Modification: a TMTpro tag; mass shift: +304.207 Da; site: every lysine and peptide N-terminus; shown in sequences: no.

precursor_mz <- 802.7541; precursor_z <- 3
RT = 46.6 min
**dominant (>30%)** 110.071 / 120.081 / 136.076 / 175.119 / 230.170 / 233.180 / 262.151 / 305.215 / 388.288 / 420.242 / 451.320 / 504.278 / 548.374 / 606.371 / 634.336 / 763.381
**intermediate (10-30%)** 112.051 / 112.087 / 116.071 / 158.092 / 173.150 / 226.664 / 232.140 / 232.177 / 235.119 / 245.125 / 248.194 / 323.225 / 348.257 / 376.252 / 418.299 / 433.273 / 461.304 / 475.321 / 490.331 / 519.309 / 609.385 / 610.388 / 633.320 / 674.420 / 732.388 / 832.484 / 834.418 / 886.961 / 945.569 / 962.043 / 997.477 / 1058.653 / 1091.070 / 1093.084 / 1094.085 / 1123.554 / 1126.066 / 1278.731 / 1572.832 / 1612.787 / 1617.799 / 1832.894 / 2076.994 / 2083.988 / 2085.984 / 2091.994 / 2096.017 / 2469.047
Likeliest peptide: DVDEAYMNKVELESR - 0.99
PTMs: only the fixed ones
Molecular formula: C91[13C]14H170N22[15N]4O35S
Precursor mass error: +0.5 ppm
Intensity explained: 42%
Bond coverage: 12 of 14
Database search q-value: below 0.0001
Protein: Keratin, type II cytoskeletal 8 (KRT8, P05787)
Residues: 199-213
Residues the ladder does not order: N8-K9, L12-E13
Marked peaks:
175.119 → y(1)
262.151 → y(2)
305.215 → tag ion
136.076 → immonium Y
420.242 → b(1)
763.381 → b(4)
634.336 → b(3)
504.278 → y(4)
834.418 → b(5)
158.092 → y(1)-17
112.087 → immonium R-17
997.477 → b(6)
633.320 → y(5)
732.388 → y(6)
1572.832 → y(10)
519.309 → b(2)
245.125 → y(2)-17
1278.731 → y(8)
886.961 → y(12)^2+

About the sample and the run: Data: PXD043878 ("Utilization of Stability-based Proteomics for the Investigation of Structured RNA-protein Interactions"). Sampled organism(s): Homo sapiens. Sample details: strain: LNCaP; material: nuclear lysate. Peptides were produced with trypsin as the protease. Mass spectrometer: Orbitrap Exploris 480. Fragmentation method: HCD.